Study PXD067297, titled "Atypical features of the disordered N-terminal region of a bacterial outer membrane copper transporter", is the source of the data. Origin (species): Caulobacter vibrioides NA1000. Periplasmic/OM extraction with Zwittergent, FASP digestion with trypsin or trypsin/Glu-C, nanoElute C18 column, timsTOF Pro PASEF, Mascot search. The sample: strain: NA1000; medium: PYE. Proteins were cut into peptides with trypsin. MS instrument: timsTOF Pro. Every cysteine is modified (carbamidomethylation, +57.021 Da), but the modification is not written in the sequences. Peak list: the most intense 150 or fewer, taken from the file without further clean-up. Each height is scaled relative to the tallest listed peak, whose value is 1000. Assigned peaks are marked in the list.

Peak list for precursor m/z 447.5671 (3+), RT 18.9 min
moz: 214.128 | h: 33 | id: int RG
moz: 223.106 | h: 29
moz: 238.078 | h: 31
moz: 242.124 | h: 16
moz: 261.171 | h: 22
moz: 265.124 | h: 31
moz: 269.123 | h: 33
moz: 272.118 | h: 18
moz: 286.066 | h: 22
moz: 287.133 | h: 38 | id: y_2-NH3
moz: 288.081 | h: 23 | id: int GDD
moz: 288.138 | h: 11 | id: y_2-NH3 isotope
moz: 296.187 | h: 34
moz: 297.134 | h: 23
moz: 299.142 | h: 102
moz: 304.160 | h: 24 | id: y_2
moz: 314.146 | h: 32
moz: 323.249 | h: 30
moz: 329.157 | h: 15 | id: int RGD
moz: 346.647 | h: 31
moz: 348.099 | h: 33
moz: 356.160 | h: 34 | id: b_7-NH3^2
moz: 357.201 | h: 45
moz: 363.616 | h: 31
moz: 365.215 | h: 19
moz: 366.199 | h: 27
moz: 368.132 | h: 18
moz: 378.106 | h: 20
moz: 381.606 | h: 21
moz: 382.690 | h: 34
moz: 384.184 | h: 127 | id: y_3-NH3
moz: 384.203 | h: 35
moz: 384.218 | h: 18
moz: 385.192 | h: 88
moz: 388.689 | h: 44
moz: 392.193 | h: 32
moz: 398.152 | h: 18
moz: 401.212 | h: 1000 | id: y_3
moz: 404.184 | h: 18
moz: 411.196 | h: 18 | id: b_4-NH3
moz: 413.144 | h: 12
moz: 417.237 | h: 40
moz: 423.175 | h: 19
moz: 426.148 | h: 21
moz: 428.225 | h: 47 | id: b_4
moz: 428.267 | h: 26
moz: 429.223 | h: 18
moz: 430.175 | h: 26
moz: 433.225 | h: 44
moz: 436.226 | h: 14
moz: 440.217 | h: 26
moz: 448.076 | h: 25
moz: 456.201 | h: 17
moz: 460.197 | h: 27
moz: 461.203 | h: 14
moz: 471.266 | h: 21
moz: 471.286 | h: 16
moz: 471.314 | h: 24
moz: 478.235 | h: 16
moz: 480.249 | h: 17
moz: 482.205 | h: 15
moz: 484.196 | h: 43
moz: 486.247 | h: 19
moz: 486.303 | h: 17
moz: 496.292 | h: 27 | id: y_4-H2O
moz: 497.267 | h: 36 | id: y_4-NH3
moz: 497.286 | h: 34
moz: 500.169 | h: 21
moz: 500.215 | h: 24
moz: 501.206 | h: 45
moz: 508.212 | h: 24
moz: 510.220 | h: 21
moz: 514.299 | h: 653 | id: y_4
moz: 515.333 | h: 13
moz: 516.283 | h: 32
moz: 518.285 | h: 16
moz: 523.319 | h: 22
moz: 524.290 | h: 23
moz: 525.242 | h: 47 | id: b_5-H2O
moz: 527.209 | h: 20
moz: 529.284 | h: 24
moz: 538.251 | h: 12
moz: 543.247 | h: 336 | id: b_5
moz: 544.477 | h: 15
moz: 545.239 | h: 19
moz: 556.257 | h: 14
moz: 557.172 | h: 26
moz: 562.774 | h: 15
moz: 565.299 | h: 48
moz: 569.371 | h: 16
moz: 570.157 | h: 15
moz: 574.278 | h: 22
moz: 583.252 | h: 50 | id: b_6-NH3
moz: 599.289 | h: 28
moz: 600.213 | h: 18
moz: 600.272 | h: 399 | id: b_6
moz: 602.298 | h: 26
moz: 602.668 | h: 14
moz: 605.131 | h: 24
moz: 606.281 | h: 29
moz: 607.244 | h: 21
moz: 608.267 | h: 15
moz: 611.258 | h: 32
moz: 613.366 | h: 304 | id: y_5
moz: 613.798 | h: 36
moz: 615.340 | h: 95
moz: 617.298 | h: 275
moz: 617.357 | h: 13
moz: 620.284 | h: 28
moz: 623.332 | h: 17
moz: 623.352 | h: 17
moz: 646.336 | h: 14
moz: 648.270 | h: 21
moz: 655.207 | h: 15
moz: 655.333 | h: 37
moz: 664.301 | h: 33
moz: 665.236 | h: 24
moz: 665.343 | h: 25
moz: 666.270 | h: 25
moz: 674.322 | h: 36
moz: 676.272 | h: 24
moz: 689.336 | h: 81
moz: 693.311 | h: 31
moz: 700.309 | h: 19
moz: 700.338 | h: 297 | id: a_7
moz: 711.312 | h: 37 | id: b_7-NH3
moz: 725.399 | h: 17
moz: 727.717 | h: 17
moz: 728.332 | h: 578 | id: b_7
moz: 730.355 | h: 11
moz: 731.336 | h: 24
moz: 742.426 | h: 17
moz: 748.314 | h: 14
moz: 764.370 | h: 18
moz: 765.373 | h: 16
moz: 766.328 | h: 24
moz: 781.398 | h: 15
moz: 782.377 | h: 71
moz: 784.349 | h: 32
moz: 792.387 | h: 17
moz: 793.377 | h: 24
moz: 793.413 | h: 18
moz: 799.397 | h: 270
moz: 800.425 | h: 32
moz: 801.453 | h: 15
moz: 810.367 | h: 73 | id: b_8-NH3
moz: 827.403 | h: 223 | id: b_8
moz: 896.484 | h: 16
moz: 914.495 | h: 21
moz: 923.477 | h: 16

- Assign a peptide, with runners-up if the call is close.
  VRGDDGQVLPER
Certainty: 0.99